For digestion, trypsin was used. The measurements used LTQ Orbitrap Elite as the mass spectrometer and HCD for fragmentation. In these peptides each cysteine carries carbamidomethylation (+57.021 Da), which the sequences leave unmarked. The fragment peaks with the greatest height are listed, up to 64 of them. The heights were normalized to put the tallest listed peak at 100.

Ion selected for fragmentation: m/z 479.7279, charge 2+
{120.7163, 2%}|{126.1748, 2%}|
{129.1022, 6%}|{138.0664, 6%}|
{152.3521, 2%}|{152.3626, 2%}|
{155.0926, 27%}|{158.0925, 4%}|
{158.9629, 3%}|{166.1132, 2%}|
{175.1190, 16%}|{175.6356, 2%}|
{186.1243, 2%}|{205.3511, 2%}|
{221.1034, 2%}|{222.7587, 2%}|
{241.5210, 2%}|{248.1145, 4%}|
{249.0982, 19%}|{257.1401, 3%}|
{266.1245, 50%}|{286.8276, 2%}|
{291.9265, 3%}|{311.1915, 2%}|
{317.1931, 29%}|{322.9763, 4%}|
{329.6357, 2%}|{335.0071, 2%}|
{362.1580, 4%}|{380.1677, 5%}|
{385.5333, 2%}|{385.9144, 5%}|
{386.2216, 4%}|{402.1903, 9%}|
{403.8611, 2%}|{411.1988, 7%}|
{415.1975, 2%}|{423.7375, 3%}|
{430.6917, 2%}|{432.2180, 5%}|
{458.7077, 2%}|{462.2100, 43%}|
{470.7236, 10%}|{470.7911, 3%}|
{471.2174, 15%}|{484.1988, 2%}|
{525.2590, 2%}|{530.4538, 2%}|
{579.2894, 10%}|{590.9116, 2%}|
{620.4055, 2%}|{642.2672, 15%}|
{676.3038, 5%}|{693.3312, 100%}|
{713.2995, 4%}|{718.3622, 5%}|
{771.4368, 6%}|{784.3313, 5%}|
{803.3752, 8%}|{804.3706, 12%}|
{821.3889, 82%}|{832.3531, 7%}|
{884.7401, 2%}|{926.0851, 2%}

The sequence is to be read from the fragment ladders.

A precursor at m/z 479.7279 with charge 2+ means a neutral mass of 957.441 Da.

y-ion ladder, read starting at the C-terminus, from H2O plus a proton (19.018):
y1 175.1190: +156.1012 = R
y3 317.1931: +142.0741 = a gap consistent with A + A
y4 432.2180: +115.0249 = D
y5 579.2894: +147.0714 = F
y6 693.3312: +114.0418 = N
y7 821.3889: +128.0577 = Q
From the last y ion to the whole peptide (MH+): 137.06 = H

b series, read from the N-terminus, starting from a proton (1.007):
b2 266.1245: +265.1172 = a gap (could be H + Q, in either order)
b3 380.1677: +114.0432 = N
b5 642.2672: +262.0995 = a gap (could be D + F, or M + M, in either order)
b6 713.2995: +71.0323 = A
b7 784.3313: +71.0318 = A
(MH+ - H2O) less the final b ion: 156.11 = R

The peptide in the match is HQNFDAAR, at 957.442 Da by calculation.

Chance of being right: 0.99
Fragment assignments: y1-17 (158.0925), y1 (175.1190), b2-18 (248.1145), b2-17 (249.0982), b2 (266.1245), y3 (317.1931), b3-18 (362.1580), b3 (380.1677), y7-18^2+ (402.1903), y7^2+ (411.1988), y4-17 (415.1975), y4 (432.2180), precursor-18^2+ (470.7236), precursor-17^2+ (471.2174), y5 (579.2894), b5 (642.2672), y6-17 (676.3038), y6 (693.3312), b6 (713.2995), b7 (784.3313), y7-18 (803.3752), y7-17 (804.3706), y7 (821.3889)